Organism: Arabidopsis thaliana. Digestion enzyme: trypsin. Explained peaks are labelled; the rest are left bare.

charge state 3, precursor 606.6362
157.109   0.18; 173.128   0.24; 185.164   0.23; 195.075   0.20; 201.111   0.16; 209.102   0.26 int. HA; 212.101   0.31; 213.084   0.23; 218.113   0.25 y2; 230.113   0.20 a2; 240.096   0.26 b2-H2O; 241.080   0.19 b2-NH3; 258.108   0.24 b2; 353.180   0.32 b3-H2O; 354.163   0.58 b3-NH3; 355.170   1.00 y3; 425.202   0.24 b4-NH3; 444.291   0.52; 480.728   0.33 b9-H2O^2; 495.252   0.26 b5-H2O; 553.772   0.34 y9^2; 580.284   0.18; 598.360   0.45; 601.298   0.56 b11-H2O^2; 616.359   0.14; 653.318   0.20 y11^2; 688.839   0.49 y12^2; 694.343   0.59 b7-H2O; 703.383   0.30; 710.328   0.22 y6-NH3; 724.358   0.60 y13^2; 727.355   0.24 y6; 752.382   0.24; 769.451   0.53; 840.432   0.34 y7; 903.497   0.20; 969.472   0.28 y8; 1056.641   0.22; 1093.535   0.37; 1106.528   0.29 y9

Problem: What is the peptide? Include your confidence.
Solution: QELAAAQHEIQMLHAQ - confident

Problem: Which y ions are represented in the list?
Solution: y2, y3, y6, y7, y8, y9, y11, y12 and y13.